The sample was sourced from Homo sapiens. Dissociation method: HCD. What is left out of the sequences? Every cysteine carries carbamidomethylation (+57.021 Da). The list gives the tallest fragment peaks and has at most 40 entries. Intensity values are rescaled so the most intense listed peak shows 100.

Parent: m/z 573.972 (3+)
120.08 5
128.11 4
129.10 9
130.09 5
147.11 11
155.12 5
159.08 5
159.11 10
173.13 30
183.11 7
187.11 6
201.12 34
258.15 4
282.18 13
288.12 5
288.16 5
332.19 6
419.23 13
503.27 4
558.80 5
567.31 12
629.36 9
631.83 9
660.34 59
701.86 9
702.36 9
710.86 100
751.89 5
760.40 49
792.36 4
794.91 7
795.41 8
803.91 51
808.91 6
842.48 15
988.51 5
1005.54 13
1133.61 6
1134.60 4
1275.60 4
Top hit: LSVTGEQYGRPISGQK, probability 0.99
Chemical formula: C74H122N22O25 | Monoisotopic mass: 1718.8951 Da | Intensity explained: 93%
What each peak is: y13^2 at 710.86 | y12^2 at 660.34 | y15^2 at 803.91 | y14^2 at 760.40 | b2 at 201.12 | a2 at 173.13 | y8 at 842.48 | y9 at 1005.54 | b3-H2O at 282.18 | y4 at 419.23 | y10^2 at 567.31 | y1 at 147.11 | int(SV-CO) at 159.11 | y6 at 629.36 | y1-H2O at 129.10 | y13-NH3^2 at 702.36 | y11^2 at 631.83 | y13-H2O^2 at 701.86 | y15-H2O^2 13C at 795.41 | b2-H2O at 183.11 | y15-H2O^2 at 794.91 | y10 at 1133.61 | int(SV) at 187.11 | y3 at 332.19 | int(TG) at 159.08 | y10-NH3^2 at 558.80 | int(SVT) at 288.16 | y1-NH3 at 130.09 | int(TGE) at 288.12 | y2-NH3 at 258.15 | y9^2 at 503.27